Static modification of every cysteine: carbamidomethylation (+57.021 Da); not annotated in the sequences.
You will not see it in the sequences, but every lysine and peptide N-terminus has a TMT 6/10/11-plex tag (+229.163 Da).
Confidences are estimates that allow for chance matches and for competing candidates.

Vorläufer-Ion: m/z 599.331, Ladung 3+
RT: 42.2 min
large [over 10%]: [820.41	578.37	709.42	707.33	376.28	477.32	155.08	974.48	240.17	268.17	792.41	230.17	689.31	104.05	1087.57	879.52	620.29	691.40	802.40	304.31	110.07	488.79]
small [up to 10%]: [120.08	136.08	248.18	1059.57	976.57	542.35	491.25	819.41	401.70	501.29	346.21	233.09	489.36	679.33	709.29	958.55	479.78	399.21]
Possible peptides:
- TCESLPGIMTTK (99%)
PTMs: only the fixed ones | Elemental formula: C71[13C]8H136N16[15N]2O24S2 | Theoretical neutral mass: 1794.9625 Da | Taxon: Rattus norvegicus | Observed mass: 1794.971 Da | Order not fixed by the main ion series: T1-C2
Fragment annotation:
820.41	b(5)+
578.37	y(3)+
709.42	y(4)+
707.33	b(4)+
376.28	y(1)+
477.32	y(2)+
155.08	PG internal
974.48	b(7)+
268.17	LPG internal
792.41	a(5)+
230.17	cleaved tag
689.31	b(4)-H2O+
104.05	imm(M)
1087.57	b(8)+
879.52	y(6)+
620.29	b(3)+
691.40	y(4)-H2O+
802.40	b(5)-H2O+
488.79	y(7)++
1059.57	a(8)+
976.57	y(7)+
491.25	b(2)+
346.21	y(4)-H2O++
233.09	MT internal
679.33	a(4)+
958.55	y(7)-H2O+
479.78	y(7)-H2O++
399.21	PGIM internal

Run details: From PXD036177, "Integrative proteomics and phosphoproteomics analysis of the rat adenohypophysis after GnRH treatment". Sample organism: Rattus norvegicus. Conditions of this sample: material: adenohypophysis; multiplexed conditions: negative control and GnRH (gonadorelin) treated. Peptides were generated by digestion with trypsin. The spectra come from Q Exactive HF, and fragmentation was by HCD.